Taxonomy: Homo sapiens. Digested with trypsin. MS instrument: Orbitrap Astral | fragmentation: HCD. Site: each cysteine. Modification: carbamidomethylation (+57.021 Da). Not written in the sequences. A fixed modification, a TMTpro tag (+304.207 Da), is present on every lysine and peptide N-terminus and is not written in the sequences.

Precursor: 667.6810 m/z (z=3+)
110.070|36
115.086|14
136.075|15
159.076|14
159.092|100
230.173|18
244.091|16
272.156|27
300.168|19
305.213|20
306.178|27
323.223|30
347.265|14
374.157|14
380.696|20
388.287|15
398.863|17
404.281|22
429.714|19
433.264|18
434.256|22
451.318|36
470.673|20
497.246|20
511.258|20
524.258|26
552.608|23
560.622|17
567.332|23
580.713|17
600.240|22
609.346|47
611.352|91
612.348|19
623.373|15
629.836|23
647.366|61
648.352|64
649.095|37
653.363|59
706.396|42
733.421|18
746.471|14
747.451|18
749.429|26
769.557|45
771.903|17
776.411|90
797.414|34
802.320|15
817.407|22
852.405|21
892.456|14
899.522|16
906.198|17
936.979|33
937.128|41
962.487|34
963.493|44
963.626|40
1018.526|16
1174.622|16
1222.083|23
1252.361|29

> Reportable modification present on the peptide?
No.

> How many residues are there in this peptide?
11 residues in total.

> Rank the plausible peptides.
VNEEWLEGECK
Certainty: 99%
Competing matches: n/a

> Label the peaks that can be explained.
451.318 (y1); 611.352 (y2); 306.178 (y2++); 797.414 (y4); 404.281 (b1); 647.366 (b3); 776.411 (b4); 962.487 (b5); 159.092 (imm. W); 305.213 (whole tag)

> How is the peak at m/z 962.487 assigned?
m/z: 962.487 | Ion: b5 | Description: the first 5 residues (VNEEW), charge 1+